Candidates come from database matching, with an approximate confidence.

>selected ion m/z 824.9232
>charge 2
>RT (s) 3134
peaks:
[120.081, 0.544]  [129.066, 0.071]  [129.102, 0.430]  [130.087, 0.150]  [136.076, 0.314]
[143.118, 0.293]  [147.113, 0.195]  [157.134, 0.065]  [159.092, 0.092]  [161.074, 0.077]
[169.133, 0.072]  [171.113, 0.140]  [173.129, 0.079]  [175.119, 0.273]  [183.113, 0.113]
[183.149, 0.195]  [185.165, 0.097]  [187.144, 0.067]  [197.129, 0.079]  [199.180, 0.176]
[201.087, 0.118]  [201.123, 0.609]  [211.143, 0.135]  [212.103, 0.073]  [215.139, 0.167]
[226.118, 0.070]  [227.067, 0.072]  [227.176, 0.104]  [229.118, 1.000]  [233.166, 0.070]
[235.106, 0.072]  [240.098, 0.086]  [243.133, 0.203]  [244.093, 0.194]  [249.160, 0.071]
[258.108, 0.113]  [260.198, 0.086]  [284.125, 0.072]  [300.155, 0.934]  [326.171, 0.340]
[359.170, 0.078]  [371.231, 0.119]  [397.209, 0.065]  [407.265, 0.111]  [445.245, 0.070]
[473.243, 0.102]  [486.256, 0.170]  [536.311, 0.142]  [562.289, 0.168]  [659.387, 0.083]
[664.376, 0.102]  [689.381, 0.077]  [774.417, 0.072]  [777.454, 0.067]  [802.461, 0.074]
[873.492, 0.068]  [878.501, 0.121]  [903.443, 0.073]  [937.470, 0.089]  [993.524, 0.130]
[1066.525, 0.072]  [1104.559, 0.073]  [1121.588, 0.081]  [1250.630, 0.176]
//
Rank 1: VEAVEQDTLQEFLK
Certainty: 99%
Modified residues: none
Molecular formula: C73H117N17O26
Calculated monoisotopic mass: 1647.8356 Da
Precursor error: -2.3 ppm
Explained intensity: 59%
Bonds covered: 12 of 13
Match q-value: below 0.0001
Protein's organism: Mus musculus
Observed mass: 1647.832 Da
Order not fixed by the main ion series: V1-E2
Identified fragments: {"F immonium": 120.081, "y1-H2O": 129.102, "y1-NH3": 130.087, "internal AV-CO": 143.118, "y1": 147.113, "internal AV": 171.113, "internal TL-CO": 187.144, "internal TL-H2O": 197.129, "internal EA": 201.087, "a2": 201.123, "internal TL": 215.139, "b2": 229.118, "internal EQ-H2O": 240.098, "internal QD": 244.093, "internal EQ": 258.108, "y2": 260.198, "b3": 300.155, "y3": 407.265, "y4": 536.311, "y5": 664.376, "y6": 777.454, "y7": 878.501, "y8": 993.524, "y9-NH3": 1104.559, "y9": 1121.588, "y10": 1250.630}

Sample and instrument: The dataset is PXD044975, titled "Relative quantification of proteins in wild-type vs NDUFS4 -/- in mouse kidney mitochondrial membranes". This sample is of Mus musculus origin. Sample conditions: material: kidney mitochondrial membranes; genotype: Ndufs4 knockout (-/-); health: Leigh syndrome model; time: age 4-5 weeks. Peptides were produced with trypsin as the protease. Instrument: Q Exactive HF, HCD.